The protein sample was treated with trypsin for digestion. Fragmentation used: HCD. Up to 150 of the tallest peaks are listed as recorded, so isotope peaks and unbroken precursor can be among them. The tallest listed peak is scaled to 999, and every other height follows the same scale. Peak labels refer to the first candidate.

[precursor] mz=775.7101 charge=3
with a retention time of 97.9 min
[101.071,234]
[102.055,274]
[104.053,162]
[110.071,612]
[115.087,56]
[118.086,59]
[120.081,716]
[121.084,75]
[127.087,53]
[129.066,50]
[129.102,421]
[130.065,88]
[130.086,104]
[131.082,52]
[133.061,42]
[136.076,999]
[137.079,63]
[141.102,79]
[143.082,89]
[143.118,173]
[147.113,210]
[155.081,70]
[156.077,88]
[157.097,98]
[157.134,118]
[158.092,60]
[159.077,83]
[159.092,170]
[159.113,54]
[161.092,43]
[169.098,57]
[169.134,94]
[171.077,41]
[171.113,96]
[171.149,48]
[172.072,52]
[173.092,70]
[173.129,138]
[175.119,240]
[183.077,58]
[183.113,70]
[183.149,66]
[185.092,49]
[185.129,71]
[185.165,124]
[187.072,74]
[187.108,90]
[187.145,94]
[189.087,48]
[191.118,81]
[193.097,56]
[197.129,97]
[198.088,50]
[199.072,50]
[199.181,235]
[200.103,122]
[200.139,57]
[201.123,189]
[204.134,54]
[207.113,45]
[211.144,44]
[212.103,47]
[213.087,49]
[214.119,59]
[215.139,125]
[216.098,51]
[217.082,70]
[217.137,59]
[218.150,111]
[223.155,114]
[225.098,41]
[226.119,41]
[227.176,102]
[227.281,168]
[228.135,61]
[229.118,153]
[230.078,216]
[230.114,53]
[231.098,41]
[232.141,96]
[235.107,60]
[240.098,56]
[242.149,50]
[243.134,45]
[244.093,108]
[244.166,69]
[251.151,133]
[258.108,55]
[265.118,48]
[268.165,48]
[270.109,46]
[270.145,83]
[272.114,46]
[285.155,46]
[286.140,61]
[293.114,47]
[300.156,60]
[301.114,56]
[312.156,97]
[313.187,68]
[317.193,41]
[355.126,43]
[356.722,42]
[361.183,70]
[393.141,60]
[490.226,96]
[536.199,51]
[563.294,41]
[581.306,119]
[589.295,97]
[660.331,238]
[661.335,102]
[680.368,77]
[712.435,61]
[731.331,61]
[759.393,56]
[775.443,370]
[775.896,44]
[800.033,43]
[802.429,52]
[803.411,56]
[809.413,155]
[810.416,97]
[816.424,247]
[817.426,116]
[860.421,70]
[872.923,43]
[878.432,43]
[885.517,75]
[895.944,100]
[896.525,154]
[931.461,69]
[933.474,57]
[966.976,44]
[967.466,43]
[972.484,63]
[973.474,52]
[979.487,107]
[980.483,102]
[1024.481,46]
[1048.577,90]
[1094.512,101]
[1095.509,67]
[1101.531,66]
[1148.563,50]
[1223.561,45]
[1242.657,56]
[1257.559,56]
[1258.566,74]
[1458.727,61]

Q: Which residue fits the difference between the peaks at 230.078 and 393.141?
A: The gap equals 163.063 and corresponds to tyrosine (Y), which has a residue mass of 163.063.

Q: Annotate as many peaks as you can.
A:
Imm-Q: 101.071
Imm-E: 102.055
Imm-H: 110.071
Imm-F: 120.081
Imm-F M+1: 121.084
Imm-Y: 136.076
Imm-Y M+1: 137.079
y1-NH3+: 158.092
y1+: 175.119
AAA internal: 214.119
b2+: 230.078
VAA internal: 242.149
EVA internal: 300.156
y3+: 317.193
b3+: 393.141
y14++: 803.411
y15++: 860.421
y8+: 885.517
y16++: 895.944
y17++: 931.461
y18++: 966.976
y9+: 1048.577
y11+: 1242.657
y13+: 1458.727

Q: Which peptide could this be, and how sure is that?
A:
1) DNYAAANFSEGHYLQVEVAAR - fairly confident
Likely interfering peptide: SHGVTVVEYEQDYGVAVEEGR, charge 3, m/z 775.04; its peaks: b2+ 225.098, y2+ 232.141, y3+ 361.183, y4+ 490.226, b6+ 581.306, y5+ 589.295, y6+ 660.331, b7+ 680.368, b8+ 809.413, y8+ 816.424, b9+ 972.484, y9+ 979.487, y10+ 1094.512